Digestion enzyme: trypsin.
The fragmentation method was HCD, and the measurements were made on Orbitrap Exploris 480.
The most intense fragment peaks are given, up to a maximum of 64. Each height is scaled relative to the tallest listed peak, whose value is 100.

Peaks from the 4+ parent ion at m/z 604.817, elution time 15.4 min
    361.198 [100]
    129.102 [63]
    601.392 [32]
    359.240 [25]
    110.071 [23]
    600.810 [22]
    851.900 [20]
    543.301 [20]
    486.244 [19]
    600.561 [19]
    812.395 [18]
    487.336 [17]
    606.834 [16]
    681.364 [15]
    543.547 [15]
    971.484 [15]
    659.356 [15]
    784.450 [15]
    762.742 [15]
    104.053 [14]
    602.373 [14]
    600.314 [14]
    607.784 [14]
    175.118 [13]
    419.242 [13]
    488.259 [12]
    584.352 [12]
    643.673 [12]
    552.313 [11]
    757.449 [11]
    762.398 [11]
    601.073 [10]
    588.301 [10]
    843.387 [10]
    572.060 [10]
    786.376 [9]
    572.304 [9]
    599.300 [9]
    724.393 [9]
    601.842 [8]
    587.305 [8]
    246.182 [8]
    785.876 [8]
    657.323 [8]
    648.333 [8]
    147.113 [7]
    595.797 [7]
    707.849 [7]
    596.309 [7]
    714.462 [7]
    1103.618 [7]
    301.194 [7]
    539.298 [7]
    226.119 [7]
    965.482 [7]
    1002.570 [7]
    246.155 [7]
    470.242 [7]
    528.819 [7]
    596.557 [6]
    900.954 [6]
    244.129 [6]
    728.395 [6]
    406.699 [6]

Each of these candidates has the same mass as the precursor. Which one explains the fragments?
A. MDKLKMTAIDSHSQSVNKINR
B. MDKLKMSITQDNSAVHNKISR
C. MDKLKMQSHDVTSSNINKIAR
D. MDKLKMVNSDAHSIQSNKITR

Selected: C, MDKLKMQSHDVTSSNINKIAR. How many b and y ions match? 6 for A, 6 for B, 20 for C and 7 for D.

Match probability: 99%
Fragment annotation: 175.118 -> y1, 246.155 -> y2, 359.240 -> y3, 487.336 -> y4, 301.194 -> y5^2, 714.462 -> y6, 1002.570 -> y9, 1103.618 -> y10, 552.313 -> y10^2, 601.842 -> y11^2, 659.356 -> y12^2, 900.954 -> y16^2, 643.673 -> y17^3, 681.364 -> y18^3, 762.398 -> y20^3, 572.060 -> y20^4, 488.259 -> b4, 607.784 -> b10^2, 657.323 -> b11^2, 707.849 -> b12^2, 851.900 -> b15^2, 584.352 -> y5-NH3, 543.301 -> y10-H2O^2, 470.242 -> b4-H2O, 785.876 -> b14-H2O^2, 786.376 -> b14-NH3^2, 843.387 -> b15-NH3^2, 600.314 -> p-H2O^4, 600.561 -> p-NH3^4, 244.129 -> int. DK, 104.053 -> immonium M, 110.071 -> immonium H, 600.810 -> p-NH3^4 isotope